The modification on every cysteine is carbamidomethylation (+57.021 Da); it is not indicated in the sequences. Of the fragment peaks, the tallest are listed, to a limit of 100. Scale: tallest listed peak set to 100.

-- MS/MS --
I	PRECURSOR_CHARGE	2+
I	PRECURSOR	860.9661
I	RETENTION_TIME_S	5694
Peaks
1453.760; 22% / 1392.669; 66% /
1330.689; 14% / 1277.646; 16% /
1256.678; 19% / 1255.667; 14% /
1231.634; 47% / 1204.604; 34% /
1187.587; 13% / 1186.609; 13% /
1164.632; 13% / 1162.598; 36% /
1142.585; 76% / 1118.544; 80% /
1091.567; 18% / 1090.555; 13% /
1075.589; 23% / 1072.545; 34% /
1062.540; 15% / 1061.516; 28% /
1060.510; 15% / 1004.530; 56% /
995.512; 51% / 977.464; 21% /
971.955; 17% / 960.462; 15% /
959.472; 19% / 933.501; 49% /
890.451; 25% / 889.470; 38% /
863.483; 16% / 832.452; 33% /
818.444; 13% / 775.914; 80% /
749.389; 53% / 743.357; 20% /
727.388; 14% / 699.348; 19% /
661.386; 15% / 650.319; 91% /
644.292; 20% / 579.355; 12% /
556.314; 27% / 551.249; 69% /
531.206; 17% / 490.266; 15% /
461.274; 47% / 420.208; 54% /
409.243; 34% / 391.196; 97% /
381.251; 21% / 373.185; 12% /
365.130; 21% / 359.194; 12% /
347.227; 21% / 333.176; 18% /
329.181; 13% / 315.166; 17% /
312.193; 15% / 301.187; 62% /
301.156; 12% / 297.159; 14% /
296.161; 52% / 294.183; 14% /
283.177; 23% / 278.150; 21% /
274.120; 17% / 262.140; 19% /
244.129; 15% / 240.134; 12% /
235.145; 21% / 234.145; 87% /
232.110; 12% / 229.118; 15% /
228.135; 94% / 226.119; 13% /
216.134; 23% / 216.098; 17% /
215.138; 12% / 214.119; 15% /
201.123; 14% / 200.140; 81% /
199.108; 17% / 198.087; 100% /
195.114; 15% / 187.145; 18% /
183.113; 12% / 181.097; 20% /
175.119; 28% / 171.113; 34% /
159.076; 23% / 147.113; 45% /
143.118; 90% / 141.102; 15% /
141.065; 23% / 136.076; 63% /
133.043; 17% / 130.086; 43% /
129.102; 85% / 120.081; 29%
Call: VAPPTIFYGNSINISK
How sure: almost certain
Mods: none; Error: -1.1 ppm; Share of listed intensity explained: 34%; Bond coverage: 11 of 15; Order taken from the database: V1-A2, P4-T5, G9-N10, S11-I12
Assignments:
143.118	a2
234.145	y2
129.102	y1-H2O
775.914	y14++
1142.585	y10
136.076	imm(Y)
296.161	internal-PPT
995.512	y9
461.274	y4
147.113	y1
130.086	y1-NH3
409.243	internal-PPTI
171.113	b2
832.452	y8
120.081	imm(F)
556.314	internal-PPTIF
216.134	y2-H2O
1453.760	y13
278.150	internal-PPT-H2O
347.227	y3
1256.678	y11 iso1
315.166	internal-NSI
312.193	internal-PTI
661.386	y6
1255.667	y11
294.183	internal-PTI-H2O
727.388	y13++
579.355	b6

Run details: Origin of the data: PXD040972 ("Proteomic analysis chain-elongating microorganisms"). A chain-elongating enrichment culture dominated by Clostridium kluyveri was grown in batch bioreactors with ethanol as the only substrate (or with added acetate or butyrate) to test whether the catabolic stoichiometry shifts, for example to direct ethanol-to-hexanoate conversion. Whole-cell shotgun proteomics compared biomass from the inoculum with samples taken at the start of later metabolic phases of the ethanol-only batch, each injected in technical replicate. The protease used was trypsin. Instrument: Q Exactive, HCD.